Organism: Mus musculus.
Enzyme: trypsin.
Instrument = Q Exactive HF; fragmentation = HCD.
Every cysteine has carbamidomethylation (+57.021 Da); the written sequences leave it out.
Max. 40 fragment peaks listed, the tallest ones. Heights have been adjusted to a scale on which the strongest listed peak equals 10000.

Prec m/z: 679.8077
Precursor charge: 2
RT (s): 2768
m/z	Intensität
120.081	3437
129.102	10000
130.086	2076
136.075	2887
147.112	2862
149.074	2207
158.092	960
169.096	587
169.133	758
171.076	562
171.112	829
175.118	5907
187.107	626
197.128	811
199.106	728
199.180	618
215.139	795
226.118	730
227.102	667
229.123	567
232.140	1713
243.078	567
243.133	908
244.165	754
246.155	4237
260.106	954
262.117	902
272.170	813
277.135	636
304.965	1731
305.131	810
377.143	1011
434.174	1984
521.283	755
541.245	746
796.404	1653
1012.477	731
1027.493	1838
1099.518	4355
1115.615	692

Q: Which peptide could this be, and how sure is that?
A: MQSSEFQFAQR
Reliability: 99%
Next best: nothing close

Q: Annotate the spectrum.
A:
120.081  imm F
158.092  y1-NH3
175.118  y1
243.078  b2-NH3
260.106  b2
434.174  b4
521.283  y4
796.404  y6
1012.477  y8
1099.518  y9

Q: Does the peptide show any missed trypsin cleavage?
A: None were missed.